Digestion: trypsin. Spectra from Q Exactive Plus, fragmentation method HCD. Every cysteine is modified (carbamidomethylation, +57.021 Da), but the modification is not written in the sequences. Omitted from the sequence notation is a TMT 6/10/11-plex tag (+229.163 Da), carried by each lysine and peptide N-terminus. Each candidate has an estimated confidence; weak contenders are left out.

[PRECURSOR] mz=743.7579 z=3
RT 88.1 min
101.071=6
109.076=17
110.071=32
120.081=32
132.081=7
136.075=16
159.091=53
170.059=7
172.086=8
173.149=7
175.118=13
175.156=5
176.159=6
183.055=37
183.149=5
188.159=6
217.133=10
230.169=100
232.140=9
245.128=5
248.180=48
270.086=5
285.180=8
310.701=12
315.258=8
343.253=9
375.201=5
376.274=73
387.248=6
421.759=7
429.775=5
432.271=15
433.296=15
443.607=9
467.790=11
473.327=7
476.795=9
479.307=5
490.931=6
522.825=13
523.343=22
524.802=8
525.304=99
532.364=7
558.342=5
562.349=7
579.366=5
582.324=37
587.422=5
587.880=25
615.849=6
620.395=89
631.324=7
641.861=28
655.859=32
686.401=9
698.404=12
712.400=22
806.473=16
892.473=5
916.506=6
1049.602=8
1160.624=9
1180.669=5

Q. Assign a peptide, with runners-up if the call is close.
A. FKEAN[Deamidated]NFLWPFK
Reliability: almost certain

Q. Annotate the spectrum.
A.
120.081,imm F
159.091,imm W
217.133,internal PF-CO
230.169,whole tag
245.128,internal PF
310.701,y3++
375.201,internal NFL
376.274,y1
432.271,b3++
467.790,b4++
523.343,y2
525.304,b5++
558.342,internal KEA
582.324,b6++
620.395,y3
655.859,b7++
712.400,b8++
806.473,y4
1049.602,b5
1180.669,y7